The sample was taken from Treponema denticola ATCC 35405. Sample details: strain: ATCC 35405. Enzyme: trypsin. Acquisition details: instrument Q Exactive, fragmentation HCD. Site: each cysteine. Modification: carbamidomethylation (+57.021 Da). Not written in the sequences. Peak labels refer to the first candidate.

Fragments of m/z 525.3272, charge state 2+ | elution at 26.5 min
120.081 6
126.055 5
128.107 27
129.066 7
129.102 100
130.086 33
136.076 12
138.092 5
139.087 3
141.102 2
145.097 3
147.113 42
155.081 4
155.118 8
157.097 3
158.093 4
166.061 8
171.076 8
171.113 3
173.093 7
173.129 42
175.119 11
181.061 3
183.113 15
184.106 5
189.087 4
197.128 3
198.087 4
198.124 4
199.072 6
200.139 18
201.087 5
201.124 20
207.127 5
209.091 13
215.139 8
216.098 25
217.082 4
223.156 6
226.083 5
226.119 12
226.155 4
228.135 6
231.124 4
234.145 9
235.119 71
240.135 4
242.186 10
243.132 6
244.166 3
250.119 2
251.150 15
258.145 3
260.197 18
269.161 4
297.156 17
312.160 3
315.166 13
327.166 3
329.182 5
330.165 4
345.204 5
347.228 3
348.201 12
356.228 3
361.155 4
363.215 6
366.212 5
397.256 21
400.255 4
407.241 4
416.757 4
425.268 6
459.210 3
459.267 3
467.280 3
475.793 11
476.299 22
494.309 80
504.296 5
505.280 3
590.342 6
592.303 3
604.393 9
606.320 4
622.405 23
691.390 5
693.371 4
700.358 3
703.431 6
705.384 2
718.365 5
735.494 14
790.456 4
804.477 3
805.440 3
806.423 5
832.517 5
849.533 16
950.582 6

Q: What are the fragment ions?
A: 129.102: y1-H2O; 494.309: y4; 147.113: y1; 173.129: a2; 130.086: y1-NH3; 622.405: y5; 476.299: y4-H2O; 397.256: y3; 201.124: b2; 260.197: y2; 297.156: b3-H2O; 849.533: y7; 183.113: b2-H2O; 735.494: y6; 315.166: b3; 348.201: internal PHL; 475.793: y8++; 242.186: y2-H2O; 950.582: y8; 363.215: internal KPH; 425.268: y7++; 329.182: internal TNI; 790.456: b7; 416.757: y7-NH3++; 467.280: y8-NH3++; 356.228: internal NIK

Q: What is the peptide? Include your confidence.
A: {"VTNIKPHLK": 0.99}

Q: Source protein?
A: lipoate--protein ligase (TDE_2647, Q73JC8), residues 182 to 190.